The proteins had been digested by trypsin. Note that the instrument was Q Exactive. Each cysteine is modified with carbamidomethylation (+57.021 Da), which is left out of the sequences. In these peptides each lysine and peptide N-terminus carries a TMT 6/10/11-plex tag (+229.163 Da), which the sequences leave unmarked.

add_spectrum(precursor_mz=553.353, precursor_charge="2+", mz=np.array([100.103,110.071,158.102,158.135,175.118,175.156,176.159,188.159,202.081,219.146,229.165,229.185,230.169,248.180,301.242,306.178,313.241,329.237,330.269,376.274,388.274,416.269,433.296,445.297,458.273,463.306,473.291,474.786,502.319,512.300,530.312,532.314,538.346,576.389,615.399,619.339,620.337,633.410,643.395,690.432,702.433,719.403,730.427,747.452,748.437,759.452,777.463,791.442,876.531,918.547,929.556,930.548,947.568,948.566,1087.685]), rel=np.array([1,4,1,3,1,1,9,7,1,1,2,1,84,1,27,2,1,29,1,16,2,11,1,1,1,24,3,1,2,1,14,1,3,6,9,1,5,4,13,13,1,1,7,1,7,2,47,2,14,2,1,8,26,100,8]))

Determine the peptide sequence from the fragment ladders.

Converting the precursor at m/z 553.353 (2+) to neutral mass gives 1104.691 Da.

y series, reading in from the C-terminus, initial value water plus a proton (19.018):
y1 376.274: +357.256 = K(+229.16)
y2 433.296: +57.022 = G
y4 633.410: +200.114 = tentatively L/I + S, or T + V, order unknown
y5 690.432: +57.022 = G
y6 777.463: +87.031 = S
Gap between the last y ion and the whole peptide (MH+): 328.24 = V with the terminal +229.16

b ions: N-terminus first, starting mass one proton (1.007):
b1 329.237: +328.230 = V with the terminal +229.16
b2 416.269: +87.032 = S
b3 473.291: +57.022 = G
b? 730.427: +257.136 = tentatively A + W, or R + T, order unknown
The gap from the last b ion to the whole peptide (MH+, less water) is 357.26, which corresponds to K(+229.16)

The steps fix VSG{200.114}GK, where a mass stands for residues that they leave open.

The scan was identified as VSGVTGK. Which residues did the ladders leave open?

- VT: calculated 200.116, observed 200.114
The peptide's calculated mass is 1104.691 Da.

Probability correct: 90%
Interpreted peaks: 230.169 is cleaved tag; 777.463 is y6; 329.237 is b1; 301.242 is a1; 376.274 is y1; 690.432 is y5; 416.269 is b2; 615.399 is y4-H2O; 730.427 is b6; 633.410 is y4; 473.291 is b3; 759.452 is y6-H2O; 388.274 is a2; 445.297 is a3; 433.296 is y2; 702.433 is a6